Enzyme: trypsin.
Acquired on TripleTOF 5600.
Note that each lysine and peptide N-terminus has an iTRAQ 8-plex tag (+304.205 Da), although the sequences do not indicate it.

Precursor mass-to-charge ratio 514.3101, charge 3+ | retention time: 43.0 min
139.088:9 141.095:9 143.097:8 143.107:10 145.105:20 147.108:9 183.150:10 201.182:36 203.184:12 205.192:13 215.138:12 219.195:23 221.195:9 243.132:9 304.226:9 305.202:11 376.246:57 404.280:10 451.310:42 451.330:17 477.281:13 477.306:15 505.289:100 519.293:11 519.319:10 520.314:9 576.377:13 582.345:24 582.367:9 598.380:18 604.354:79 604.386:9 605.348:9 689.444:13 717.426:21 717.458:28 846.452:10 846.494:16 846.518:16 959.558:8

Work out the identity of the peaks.
mz,ion
215.138,internal LE-CO
243.132,internal LE
376.246,b1
451.310,y1
477.306,a2
505.289,b2
576.377,a3
582.367,y2
604.354,b3
605.348,b3 iso1
689.444,a4
717.458,b4
846.494,b5
959.558,b6

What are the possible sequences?
AEVLELMK [99%]

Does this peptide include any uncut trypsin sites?
Zero.